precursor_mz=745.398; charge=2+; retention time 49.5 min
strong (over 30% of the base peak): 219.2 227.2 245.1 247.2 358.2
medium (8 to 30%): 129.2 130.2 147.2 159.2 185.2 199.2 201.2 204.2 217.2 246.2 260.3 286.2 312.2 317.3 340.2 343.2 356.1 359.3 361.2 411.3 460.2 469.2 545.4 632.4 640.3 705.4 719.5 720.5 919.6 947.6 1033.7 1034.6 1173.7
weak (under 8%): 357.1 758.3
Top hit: EDLVNSLSSWVIK
How sure: secure, 99%
Mods: none
Chemical formula: C67H108N16O22
Calculated mass: 1488.7824 Da
Intensity explained: 61%
Bonds covered: 10 of 12
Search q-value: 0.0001
Protein match: Thioredoxin domain-containing protein (LOC411255, A0A7M7TF71)
Location: 63-75
Organism: Apis mellifera
Precursor neutral mass: 1488.781 Da
Residues whose order the peaks leave open: E1-D2, S6-L7
Identified fragments: 129.2 = y1-H2O, 130.2 = y1-NH3, 147.2 = y1, 159.2 = immonium W, 217.2 = a2, 227.2 = b2-H2O, 245.1 = b2, 260.3 = y2, 340.2 = b3-H2O, 358.2 = b3, 359.3 = y3, 460.2 = y8^2+, 545.4 = y4, 632.4 = y5, 640.3 = b6-H2O, 719.5 = y6, 720.5 = y6 iso1, 919.6 = y8, 1033.7 = y9, 1034.6 = y9 iso1

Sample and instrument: Species: Apis mellifera. Conditions of this sample: material: hemocytes; extract: cell-surface tryptic shaving peptides. Digest: trypsin. Recorded with HCD fragmentation (instrument: Orbitrap Exploris 240). Low-resolution MS/MS; allow 0.5 m/z on fragment masses.